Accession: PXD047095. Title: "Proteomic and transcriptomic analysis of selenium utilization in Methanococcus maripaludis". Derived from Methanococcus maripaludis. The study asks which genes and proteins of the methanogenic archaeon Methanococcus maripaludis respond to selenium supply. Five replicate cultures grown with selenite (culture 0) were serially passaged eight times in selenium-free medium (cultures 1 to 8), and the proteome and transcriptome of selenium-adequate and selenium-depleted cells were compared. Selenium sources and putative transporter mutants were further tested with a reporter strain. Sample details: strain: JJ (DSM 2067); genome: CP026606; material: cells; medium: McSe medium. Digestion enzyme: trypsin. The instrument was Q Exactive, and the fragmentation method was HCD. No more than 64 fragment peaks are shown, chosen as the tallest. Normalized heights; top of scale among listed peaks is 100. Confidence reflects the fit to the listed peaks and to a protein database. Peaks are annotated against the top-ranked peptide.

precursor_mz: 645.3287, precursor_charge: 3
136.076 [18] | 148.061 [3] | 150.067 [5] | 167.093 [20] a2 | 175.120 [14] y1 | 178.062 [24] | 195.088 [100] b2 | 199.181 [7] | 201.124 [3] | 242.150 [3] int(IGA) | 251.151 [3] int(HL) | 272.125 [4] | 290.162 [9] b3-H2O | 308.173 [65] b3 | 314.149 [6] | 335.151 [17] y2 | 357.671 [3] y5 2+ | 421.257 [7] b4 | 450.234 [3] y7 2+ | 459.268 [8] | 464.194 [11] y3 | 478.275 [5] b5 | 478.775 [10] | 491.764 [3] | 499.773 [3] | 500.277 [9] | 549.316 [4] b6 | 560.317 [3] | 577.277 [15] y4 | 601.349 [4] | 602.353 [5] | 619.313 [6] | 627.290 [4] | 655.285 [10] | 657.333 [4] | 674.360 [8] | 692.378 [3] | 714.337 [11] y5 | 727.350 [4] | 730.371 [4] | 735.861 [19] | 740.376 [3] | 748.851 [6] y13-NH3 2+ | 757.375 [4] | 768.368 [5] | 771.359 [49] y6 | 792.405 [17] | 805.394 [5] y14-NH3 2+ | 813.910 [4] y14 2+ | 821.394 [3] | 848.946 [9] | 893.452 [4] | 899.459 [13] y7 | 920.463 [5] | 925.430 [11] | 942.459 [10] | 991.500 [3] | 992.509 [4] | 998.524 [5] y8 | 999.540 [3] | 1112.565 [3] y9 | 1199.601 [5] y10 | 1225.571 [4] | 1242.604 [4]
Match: GHLIGAE[+57.0215]SNVKGHLEC[+57.0215]R, good
Modifications: carbamidomethylation on E7 and carbamidomethylation on C16 | Formula: C80H132N28O26S | Theoretical neutral mass: 1932.9588 Da | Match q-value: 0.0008